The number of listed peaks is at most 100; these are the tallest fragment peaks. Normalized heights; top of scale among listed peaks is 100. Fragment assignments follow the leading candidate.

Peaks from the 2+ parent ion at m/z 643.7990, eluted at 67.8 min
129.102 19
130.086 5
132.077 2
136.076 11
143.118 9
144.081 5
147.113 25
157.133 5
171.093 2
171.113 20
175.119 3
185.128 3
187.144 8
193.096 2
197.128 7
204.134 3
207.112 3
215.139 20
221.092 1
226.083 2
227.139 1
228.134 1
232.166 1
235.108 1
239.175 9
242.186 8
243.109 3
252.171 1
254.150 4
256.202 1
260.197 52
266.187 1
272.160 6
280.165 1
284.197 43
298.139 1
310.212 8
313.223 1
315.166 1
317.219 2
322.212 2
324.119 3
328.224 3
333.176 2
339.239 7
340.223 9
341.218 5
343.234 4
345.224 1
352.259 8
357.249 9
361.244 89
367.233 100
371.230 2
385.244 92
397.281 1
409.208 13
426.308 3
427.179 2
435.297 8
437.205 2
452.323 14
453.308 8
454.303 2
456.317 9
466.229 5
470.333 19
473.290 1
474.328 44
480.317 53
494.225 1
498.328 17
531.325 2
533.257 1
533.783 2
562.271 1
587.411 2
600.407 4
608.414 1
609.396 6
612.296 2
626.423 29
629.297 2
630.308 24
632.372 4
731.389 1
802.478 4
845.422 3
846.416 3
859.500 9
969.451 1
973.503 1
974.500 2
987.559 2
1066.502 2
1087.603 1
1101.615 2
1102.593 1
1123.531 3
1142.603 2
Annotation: 147.113 -> y1, 204.134 -> y2, 333.176 -> y3, 533.257 -> y5, 630.308 -> y6, 969.451 -> y9, 1066.502 -> y10, 1123.531 -> y11, 562.271 -> y11²⁺, 221.092 -> b2, 129.102 -> y1-H2O, 130.086 -> y1-NH3, 315.166 -> y3-H2O, 612.296 -> y6-H2O, 193.096 -> a2, 136.076 -> imm. Y
Proposed sequence: YGPN[Ammonia-loss]ELPAEEGK, 40%; alternatively another sequence or form, 60%

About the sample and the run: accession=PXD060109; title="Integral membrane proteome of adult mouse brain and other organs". Species of origin: Mus musculus. Experimental condition: genotype: wild type; material: skeletal muscle; extract: integral membrane fraction (carbonate-extracted); time: adult. enzyme=trypsin.